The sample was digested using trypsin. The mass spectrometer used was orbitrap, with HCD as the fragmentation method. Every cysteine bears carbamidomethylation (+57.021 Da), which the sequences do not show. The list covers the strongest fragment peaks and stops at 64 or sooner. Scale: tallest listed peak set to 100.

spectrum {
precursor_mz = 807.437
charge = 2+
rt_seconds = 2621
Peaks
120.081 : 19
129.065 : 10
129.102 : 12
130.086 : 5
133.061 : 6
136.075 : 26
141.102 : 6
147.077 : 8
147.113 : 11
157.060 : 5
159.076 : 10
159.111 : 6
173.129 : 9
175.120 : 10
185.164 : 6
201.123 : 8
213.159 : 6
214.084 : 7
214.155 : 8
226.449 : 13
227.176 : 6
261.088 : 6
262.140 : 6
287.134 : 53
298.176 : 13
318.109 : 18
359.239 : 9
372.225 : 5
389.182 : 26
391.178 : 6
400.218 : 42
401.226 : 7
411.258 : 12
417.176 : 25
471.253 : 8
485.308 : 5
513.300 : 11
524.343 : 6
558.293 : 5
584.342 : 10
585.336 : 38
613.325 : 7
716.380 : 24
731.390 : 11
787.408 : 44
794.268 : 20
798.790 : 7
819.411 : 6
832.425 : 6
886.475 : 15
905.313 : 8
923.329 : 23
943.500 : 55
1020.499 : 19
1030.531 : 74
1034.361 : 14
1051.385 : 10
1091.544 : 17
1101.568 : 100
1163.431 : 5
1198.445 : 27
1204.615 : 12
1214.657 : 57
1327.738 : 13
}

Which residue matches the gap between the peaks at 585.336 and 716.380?
The gap comes to 131.044. The residue that fits is methionine (M), residue mass 131.040.

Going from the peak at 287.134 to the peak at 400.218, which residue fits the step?
A residue mass of 113.084, that of leucine or isoleucine (L/I), matches the observed gap of 113.084.

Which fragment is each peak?
175.120 -> y1 +R, 359.239 -> y3 +AL, 585.336 -> y5 +PE, 716.380 -> y6 +M, 787.408 -> y7 +A, 886.475 -> y8 +V, 943.500 -> y9 +G, 1030.531 -> y10 +S, 1101.568 -> y11 +A, 1214.657 -> y12 +L, 1327.738 -> y13 +I, 159.076 -> b2 +SA, 287.134 -> b3 +Q, 400.218 -> b4 +I, 513.300 -> b5 +L, 584.342 -> b6 +A, 471.253 -> y4-NH3, 372.225 -> a4, 485.308 -> a5, 227.176 -> IL internal

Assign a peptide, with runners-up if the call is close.
SAQILASGVAMPEALR
Posterior probability: 0.99
Lower-ranked matches: none
Probably co-isolated: SPILLAGMTPTTVDAK, charge 2, m/z 807.94; its peaks: 147.113 -> y1, 298.176 -> b3, 411.258 -> b4, 524.343 -> b5, 731.390 -> y7, 1020.499 -> y10, 1091.544 -> y11, 1204.615 -> y12